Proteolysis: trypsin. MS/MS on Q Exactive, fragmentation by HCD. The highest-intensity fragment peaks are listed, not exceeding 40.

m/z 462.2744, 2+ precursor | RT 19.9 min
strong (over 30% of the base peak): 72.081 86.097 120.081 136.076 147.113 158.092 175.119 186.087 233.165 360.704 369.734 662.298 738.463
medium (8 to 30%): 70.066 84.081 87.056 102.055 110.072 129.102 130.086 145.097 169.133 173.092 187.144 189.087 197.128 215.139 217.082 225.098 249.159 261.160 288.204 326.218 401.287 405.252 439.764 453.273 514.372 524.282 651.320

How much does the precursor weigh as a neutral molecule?
922.534 Da [(m/z − 1.00728) × 2].

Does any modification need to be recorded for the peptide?
Yes. Modification entry: carbamidomethylation on the N-terminus.

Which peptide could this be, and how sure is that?
[Carbamidomethyl]-GASHLLLR (prob. 0.85)

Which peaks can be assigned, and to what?
- 175.119: y1 +R
- 288.204: y2 +L
- 401.287: y3 +L
- 514.372: y4 +L
- 326.218: y5++ +H
- 738.463: y6 +S
- 369.734: y6++
- 405.252: y7++ +A
- 186.087: b2 +[Carbamidomethyl]-GA
- 87.056: a1
- 158.092: a2
- 453.273: precursor-H2O++
- 225.098: internal SH
- 86.097: imm(L/I)
- 110.072: imm(H)

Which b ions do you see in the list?
b2.

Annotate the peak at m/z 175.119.
The annotation at m/z 175.119 is y1, which stands for the last residue (R), charge 1+.